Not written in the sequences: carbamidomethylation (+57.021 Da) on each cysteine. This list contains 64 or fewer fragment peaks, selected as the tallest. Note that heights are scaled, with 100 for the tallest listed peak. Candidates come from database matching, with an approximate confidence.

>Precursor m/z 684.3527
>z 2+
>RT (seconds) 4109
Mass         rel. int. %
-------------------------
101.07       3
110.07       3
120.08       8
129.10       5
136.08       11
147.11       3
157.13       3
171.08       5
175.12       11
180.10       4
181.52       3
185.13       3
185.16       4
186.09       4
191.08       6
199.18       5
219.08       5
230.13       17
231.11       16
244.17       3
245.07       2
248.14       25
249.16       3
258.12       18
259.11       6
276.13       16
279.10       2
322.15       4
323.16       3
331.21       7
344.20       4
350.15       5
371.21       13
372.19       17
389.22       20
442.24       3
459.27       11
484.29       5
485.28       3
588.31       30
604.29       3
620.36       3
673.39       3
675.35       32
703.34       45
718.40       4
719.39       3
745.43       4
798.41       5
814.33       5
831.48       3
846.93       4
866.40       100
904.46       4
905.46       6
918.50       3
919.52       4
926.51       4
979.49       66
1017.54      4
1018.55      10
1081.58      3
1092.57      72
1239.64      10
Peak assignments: 175.12 (y(1) +R); 331.21 (y(3) +GV); 459.27 (y(4) +Q); 588.31 (y(5) +E); 703.34 (y(6) +D); 866.40 (y(7) +Y); 979.49 (y(8) +L); 1092.57 (y(9) +L); 1239.64 (y(10) +F); 276.13 (b(2) +QF); 389.22 (b(3) +L); 442.24 (y(4)-NH3); 258.12 (b(2)-H2O); 259.11 (b(2)-NH3); 371.21 (b(3)-H2O); 372.19 (b(3)-NH3); 484.29 (b(4)-H2O); 485.28 (b(4)-NH3); 101.07 (a(1)); 248.14 (a(2)); 675.35 (precursor-H2O^2); 279.10 (internal YD); 120.08 (immonium F); 136.08 (immonium Y)
Interpretation: QFLLYDEQGVR - 99%
PTMs: none
Elemental formula: C62H94N16O19
Bonds covered: 9 of 10
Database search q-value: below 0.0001
From protein: Transcription factor/nuclear export subunit 2 (TGME49_270930, S8F4P7)
Protein positions: 950-960
Species: Toxoplasma gondii
Observed mass: 1366.691 Da

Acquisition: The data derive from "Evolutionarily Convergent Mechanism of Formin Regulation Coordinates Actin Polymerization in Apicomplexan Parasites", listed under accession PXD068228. The sample originates from Toxoplasma gondii ME49. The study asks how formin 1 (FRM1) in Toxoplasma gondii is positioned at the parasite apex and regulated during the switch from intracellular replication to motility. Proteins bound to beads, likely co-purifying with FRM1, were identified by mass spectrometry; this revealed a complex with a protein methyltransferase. The sample: strain: ME49; extract: in-gel tryptic digest. The protease used was trypsin. The instrument was Orbitrap Eclipse.